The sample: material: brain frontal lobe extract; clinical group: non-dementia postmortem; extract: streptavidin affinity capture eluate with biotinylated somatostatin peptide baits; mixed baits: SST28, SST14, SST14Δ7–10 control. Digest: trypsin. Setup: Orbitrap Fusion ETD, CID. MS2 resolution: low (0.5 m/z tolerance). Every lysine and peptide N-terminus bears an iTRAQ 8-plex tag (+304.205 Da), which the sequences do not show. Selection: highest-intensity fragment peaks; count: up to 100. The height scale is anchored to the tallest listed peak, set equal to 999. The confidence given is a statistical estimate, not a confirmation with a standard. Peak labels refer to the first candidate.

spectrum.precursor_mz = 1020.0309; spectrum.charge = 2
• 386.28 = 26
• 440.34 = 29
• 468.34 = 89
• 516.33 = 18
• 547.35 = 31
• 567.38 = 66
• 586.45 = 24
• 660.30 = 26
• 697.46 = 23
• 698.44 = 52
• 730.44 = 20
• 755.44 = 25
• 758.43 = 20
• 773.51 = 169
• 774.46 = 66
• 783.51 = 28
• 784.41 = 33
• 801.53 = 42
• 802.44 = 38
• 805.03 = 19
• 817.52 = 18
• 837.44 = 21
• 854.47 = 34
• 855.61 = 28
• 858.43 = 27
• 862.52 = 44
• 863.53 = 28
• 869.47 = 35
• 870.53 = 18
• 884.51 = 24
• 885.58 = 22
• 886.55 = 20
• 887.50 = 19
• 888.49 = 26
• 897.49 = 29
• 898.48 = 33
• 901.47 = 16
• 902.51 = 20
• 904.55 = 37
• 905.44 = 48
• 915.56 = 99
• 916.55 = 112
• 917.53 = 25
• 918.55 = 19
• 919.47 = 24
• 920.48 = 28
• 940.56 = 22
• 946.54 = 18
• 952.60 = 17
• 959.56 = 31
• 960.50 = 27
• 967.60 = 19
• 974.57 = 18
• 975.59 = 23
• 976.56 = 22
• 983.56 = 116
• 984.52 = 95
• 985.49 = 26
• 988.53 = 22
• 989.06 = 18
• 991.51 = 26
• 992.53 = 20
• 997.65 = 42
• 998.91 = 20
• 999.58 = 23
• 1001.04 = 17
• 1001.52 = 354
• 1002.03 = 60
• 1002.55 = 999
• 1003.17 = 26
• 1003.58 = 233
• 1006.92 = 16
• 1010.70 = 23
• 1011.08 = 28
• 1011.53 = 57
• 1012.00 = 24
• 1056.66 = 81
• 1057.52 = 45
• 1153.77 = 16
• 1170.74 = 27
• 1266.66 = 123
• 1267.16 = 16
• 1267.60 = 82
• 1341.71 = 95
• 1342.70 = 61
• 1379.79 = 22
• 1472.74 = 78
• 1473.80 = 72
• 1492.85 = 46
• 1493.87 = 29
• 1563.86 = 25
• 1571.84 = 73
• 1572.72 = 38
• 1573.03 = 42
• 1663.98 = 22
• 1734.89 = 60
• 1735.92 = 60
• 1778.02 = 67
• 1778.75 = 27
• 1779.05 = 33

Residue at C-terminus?
Arginine (R)

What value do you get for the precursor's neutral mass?
Result 2038.047 Da; calc: (m/z − 1.00728) × 2.

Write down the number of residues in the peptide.
16 amino acid residues.

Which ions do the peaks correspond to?
547.35 = y_5 | 660.30 = y_6 +L | 773.51 = y_7 +L | 888.49 = y_8 +D | 959.56 = y_9 +A | 1056.66 = y_10 +P | 1170.74 = y_11 +N | 1341.71 = y_13 +GN | 1472.74 = y_14 +M | 1571.84 = y_15 +V | 468.34 = b_1 +Y | 567.38 = b_2 +V | 698.44 = b_3 +M | 755.44 = b_4 +G | 869.47 = b_5 +N | 983.56 = b_6 +N | 1266.66 = b_9 +PAD | 1379.79 = b_10 +L | 1492.85 = b_11 +L | 1563.86 = b_12 +A | 1778.02 = b_14 +VD | 440.34 = a_1 | 1011.08 = precursor-H2O^2 | 774.46 = y_7 iso1 | 1057.52 = y_10 iso1 | 1342.70 = y_13 iso1 | 1473.80 = y_14 iso1 | 1493.87 = b_11 iso1 | 1572.72 = y_15 iso1

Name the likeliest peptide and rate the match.
#1 YVMGNNPADLLAVDSR, 0.99